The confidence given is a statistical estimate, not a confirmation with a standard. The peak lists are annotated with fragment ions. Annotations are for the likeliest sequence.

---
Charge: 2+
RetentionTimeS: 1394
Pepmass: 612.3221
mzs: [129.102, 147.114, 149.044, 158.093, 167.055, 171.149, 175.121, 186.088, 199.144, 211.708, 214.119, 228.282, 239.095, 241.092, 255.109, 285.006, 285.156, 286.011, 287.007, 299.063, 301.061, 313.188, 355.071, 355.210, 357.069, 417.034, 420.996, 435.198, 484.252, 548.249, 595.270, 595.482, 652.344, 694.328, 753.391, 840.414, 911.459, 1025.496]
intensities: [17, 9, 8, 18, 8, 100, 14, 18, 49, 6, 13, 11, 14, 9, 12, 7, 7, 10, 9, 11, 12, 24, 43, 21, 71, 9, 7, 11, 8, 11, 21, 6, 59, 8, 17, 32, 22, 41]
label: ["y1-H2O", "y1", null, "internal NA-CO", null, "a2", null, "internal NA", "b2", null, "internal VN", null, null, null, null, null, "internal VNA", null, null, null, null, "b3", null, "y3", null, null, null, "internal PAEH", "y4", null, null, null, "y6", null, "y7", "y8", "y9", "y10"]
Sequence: VVNASTPAEHAK
Confidence: 0.99
Theoretical neutral mass: 1222.6306 Da
Error: -0.8 ppm
Explained intensity: 60%
Cleavages seen: 8 of 11
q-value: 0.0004
Source protein: GMP synthase (glutamine-hydrolyzing) (A0A8R1WHW2)
Residues: 479-490
Measured neutral mass: 1222.630 Da

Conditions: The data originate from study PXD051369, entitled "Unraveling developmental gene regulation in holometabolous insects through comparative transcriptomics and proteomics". Derived from Bombyx mori. Sample details: material: whole animal; time: egg, freshly laid (white); stage: egg. The digestion used trypsin. Spectra were acquired by HCD fragmentation; the instrument was Orbitrap Exploris 480.